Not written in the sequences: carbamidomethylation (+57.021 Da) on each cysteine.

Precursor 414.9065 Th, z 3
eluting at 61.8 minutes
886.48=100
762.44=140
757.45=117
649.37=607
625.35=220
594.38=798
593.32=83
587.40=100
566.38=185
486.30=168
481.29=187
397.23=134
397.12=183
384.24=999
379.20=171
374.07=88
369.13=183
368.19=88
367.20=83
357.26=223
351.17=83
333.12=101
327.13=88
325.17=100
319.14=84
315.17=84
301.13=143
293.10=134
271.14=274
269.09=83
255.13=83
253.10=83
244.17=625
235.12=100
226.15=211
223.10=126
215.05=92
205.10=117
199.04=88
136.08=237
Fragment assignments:
136.08 imm(Y)
244.17 y2
357.26 y3
384.24 b3
481.29 b4
486.30 y4
594.38 b5
649.37 y5
757.45 b6
762.44 y6
886.48 b7
Match: NRLPLYEIPK
Conf.: strong
Calculated monoisotopic mass: 1241.7132 Da
Precursor mass error: -12.5 ppm
Bond coverage: 6 of 9
Residues the ladder does not order: N1-L3, P9-K10

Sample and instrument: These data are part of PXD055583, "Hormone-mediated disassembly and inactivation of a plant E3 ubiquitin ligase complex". The sample was obtained from Arabidopsis thaliana. The proteins were cleaved with trypsin. The instrument in this experiment was TripleTOF 5600.